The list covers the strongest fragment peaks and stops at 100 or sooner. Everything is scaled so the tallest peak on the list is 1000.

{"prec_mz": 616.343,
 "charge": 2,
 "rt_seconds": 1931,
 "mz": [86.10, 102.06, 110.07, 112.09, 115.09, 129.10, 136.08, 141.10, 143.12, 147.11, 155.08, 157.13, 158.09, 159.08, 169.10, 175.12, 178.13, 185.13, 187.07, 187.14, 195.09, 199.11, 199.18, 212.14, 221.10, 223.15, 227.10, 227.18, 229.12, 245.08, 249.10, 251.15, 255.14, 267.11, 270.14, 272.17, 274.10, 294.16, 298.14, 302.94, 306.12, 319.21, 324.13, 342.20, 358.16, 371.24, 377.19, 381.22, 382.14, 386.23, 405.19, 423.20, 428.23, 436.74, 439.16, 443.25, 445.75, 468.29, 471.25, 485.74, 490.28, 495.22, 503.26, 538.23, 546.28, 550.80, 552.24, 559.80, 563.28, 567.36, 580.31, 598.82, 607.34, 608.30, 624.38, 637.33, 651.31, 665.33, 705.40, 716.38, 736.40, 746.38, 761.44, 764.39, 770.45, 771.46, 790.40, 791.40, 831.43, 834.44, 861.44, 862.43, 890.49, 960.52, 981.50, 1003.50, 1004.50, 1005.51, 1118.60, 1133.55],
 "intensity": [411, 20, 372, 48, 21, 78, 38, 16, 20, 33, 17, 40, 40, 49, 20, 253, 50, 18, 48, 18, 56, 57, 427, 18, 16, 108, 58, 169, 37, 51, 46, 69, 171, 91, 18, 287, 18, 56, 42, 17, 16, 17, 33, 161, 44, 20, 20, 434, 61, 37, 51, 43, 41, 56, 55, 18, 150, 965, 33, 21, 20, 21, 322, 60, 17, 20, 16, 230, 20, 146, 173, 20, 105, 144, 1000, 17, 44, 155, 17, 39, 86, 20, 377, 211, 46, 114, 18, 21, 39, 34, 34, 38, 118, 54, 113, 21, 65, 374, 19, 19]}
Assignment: LLDEHGVPVPR
How sure: secure, 99%
PTMs: none | Molecular formula: C55H90N16O16 | Intensity explained: 81% | From protein: Aminoglycoside phosphotransferase domain-containing protein (FRAAL0871, Q0RSC5) | Protein positions: 50-60 | Species: Frankia alni | Neutral mass: 1230.671 Da
Assigned peaks: y1 (175.12); y2 (272.17); y3 (371.24); y4 (468.29); y5 (567.36); y6 (624.38); y7 (761.44); y7 2+ (381.22); y8 (890.49); y8 2+ (445.75); y9 (1005.51); y9 2+ (503.26); y10 (1118.60); y10 2+ (559.80); b2 (227.18); b3 (342.20); b4 (471.25); b5 (608.30); b6 (665.33); b7 (764.39); b8 (861.44); b9 (960.52); y1-NH3 (158.09); y2-NH3 (255.14); y8-H2O 2+ (436.74); y10-H2O 2+ (550.80); b7-H2O (746.38); a2 (199.18); a5 (580.31); a6 (637.33); a7 (736.40); p-H2O 2+ (607.34); internal HG (195.09); internal LD (229.12); internal DE (245.08); internal EH-H2O (249.10); internal EH (267.11); internal HGV (294.16); internal EHG-H2O (306.12); internal EHG (324.13); internal LDE (358.16); internal DEH (382.14); internal EHGV (423.20); internal DEHG (439.16); internal LDEH (495.22); imm. L/I (86.10); imm. E (102.06); imm. H (110.07); imm. R-NH3 (112.09)

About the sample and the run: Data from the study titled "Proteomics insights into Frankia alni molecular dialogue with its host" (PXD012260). Sample from Frankia alni ACN14a. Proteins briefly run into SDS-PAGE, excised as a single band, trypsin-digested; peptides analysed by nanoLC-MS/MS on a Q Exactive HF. Conditions of this sample: strain: ACN14a. The peptides come from proteins digested with trypsin.